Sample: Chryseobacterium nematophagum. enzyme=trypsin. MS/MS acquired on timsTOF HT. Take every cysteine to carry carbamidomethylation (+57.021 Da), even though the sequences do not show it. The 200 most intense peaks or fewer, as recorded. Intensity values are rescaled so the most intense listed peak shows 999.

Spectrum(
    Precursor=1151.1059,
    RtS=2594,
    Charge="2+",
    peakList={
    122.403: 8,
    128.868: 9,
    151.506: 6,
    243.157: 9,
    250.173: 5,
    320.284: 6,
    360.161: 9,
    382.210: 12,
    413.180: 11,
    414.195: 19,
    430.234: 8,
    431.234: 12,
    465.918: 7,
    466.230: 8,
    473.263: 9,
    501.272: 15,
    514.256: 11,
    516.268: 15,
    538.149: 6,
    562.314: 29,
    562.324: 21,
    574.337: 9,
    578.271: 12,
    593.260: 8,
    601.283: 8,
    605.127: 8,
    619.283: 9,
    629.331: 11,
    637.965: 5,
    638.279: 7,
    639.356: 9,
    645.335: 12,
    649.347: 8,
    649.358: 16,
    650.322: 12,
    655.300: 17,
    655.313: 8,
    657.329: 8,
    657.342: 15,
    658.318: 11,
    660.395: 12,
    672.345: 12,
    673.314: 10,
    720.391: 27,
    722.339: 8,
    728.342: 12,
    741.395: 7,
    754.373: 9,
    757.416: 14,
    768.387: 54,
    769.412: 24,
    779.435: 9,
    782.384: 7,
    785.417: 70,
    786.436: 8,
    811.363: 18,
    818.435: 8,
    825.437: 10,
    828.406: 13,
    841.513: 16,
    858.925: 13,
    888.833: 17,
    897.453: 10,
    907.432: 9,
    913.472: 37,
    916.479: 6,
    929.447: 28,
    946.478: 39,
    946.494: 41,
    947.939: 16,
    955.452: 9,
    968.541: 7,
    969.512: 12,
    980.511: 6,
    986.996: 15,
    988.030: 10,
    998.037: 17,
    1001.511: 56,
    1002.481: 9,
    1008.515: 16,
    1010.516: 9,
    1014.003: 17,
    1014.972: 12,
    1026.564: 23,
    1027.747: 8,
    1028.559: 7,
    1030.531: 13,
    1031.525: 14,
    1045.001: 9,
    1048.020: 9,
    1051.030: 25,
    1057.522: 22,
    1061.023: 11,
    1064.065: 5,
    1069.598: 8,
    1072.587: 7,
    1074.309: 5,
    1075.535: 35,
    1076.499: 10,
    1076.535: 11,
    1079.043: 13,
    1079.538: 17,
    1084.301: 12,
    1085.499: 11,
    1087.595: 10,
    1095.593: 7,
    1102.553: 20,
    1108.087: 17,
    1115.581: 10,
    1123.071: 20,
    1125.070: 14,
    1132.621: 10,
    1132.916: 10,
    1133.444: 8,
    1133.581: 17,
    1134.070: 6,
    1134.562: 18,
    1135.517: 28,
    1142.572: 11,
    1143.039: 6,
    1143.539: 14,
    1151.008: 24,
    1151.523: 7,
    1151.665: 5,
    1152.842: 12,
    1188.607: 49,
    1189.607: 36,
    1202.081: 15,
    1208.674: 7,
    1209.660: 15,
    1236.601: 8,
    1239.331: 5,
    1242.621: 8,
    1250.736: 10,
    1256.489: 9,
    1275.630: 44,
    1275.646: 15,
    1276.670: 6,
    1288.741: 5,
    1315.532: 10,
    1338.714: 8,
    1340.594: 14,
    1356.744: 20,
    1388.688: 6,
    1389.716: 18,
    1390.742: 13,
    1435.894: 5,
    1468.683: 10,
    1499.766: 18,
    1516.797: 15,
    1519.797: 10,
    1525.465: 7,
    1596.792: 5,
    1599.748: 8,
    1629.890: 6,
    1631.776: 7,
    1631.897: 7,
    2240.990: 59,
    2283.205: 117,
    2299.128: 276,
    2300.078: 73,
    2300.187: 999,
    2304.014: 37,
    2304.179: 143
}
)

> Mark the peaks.
562.32 (y5), 649.36 (y6), 720.39 (y7), 946.48 (y9), 1075.54 (y10), 1188.61 (y11), 1275.65 (y12), 1516.80 (y15), 1629.89 (y16), 987.00 (y20 2+), 1030.53 (y21 2+), 430.23 (b4), 501.27 (b5), 672.35 (b7), 785.42 (b8), 913.47 (b10), 1026.56 (b11), 929.45 (y9-NH3), 1057.52 (y10-H2O), 629.33 (y12-H2O 2+), 1499.77 (y15-NH3), 655.30 (b7-NH3), 768.39 (b8-NH3), 1095.59 (b12-H2O), 1208.67 (b13-H2O), 1209.66 (b13-NH3), 1338.71 (b14-NH3), 1142.57 (precursor-NH3 2+), 1076.54 (y10 M+1), 1189.61 (y11 M+1)

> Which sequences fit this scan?
- QISTAGNIGALSIEPEASSTNLK (secure)

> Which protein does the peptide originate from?
TonB-dependent receptor (D1632_09315, A0A3M7LCS5), residues 100 to 122.

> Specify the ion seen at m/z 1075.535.
At m/z 1075.535 the ion is y10, which denotes the last 10 residues (EPEASSTNLK), charge 1+.

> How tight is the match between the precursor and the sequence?
Since the calculated m/z is 1151.1003, the error works out to +4.9 ppm.

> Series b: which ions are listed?
b4, b5, b7, b8, b10 and b11.